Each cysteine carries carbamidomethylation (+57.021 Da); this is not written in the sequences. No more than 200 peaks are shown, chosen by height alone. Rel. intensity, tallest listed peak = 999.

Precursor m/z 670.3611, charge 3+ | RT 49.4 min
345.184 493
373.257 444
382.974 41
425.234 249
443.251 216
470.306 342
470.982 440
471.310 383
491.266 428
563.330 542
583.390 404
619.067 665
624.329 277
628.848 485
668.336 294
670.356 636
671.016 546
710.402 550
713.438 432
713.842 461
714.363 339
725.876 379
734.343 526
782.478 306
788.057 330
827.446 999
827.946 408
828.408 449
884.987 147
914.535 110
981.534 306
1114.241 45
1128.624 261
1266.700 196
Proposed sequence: ELLSFYKFPGDEIPVVR, probability 0.99
Mods: none; Formula: C96H145N21O26; Monoisotopic mass: 2008.0670 Da; Precursor mass error: -2.7 ppm; Intensity explained: 40%; Cleavages seen: 8 of 16; Protein match: Elongation factor Tu (CHLRE_06g259150v5, A0A2K3DML6); Protein's organism: Chlamydomonas reinhardtii; Order not fixed by the main ion series: E1-S4, F5-Y6, P9-G10, D11-E12, V15-R17
Peak annotations: 827.446 -> y7, 670.356 -> precursor+++, 628.848 -> y11++, 713.842 -> b12++, 373.257 -> y3, 491.266 -> y9++, 583.390 -> y5, 470.306 -> y4, 981.534 -> y9, 1128.624 -> y10, 425.234 -> b4-H2O, 443.251 -> b4

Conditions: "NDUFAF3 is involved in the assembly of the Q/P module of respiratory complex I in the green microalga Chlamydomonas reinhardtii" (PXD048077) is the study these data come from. The sample originates from Chlamydomonas reinhardtii. Conditions of this sample: material: purified mitochondria; extract: immunoprecipitation eluate. Protease for the digest: trypsin. Acquired on Q Exactive.